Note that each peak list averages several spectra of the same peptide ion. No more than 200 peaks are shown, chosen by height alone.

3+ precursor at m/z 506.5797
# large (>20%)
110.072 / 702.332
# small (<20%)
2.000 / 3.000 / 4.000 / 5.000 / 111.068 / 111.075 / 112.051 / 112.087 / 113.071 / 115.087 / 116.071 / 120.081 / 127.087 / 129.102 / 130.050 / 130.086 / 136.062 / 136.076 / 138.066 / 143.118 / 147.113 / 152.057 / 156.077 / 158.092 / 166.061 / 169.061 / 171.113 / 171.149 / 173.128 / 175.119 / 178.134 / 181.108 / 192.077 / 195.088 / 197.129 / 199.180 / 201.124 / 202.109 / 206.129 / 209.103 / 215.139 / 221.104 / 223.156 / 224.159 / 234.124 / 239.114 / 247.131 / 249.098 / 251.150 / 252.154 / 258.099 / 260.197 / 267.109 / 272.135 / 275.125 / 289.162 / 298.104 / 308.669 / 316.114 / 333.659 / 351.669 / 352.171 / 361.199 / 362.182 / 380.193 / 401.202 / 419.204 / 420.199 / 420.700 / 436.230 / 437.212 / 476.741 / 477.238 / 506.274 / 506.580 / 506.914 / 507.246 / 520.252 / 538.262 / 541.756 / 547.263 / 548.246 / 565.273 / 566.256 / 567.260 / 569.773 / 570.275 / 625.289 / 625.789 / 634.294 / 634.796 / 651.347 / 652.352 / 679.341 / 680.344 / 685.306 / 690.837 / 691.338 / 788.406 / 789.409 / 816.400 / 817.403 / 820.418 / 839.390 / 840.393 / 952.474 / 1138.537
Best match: HLEGEIHHEFNR, 0.99
Modifications: none; Elemental formula: C66H96N22O20; Calculated mass: 1516.7171 Da; Matched intensity: 77%; Taxon: Escherichia coli; Stretches of unproven order: none
Peak identities:
110.072 immonium H
111.075 immonium H 13C
112.087 immonium R-NH3
120.081 immonium F
158.092 y1-NH3
175.119 y1
223.156 a2
224.159 a2 13C
239.114 int. HE-CO
247.131 int. HH-CO
249.098 int. HE-H2O
251.150 b2
252.154 b2 13C
267.109 int. HE
272.135 y2-NH3
275.125 int. HH
289.162 y2
298.104 int. EGE-H2O
316.114 int. EGE
351.669 y5²⁺
352.171 y5²⁺ 13C
362.182 b3-H2O
380.193 b3
419.204 b4-H2O
420.199 y6²⁺
420.700 y6²⁺ 13C
436.230 y3
437.212 b4
476.741 y7²⁺
477.238 y7²⁺ 13C
506.580 precursor³⁺
506.914 precursor³⁺ 13C
507.246 precursor³⁺ 13C2
538.262 a5
541.756 b9²⁺
547.263 y4-H2O
548.246 b5-H2O
565.273 y4
566.256 b5
567.260 b5 13C
569.773 y9²⁺
570.275 y9²⁺ 13C
625.289 y10-H2O²⁺
625.789 y10-H2O²⁺ 13C
634.294 y10²⁺
634.796 y10²⁺ 13C
651.347 a6
652.352 a6 13C
679.341 b6
680.344 b6 13C
685.306 y5-NH3
690.837 y11²⁺
691.338 y11²⁺ 13C
702.332 y5
788.406 a7
789.409 a7 13C
816.400 b7
817.403 b7 13C
839.390 y6
840.393 y6 13C
952.474 y7
1138.537 y9

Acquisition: Organism of origin: Escherichia coli. Precursor fragmentation: HCD.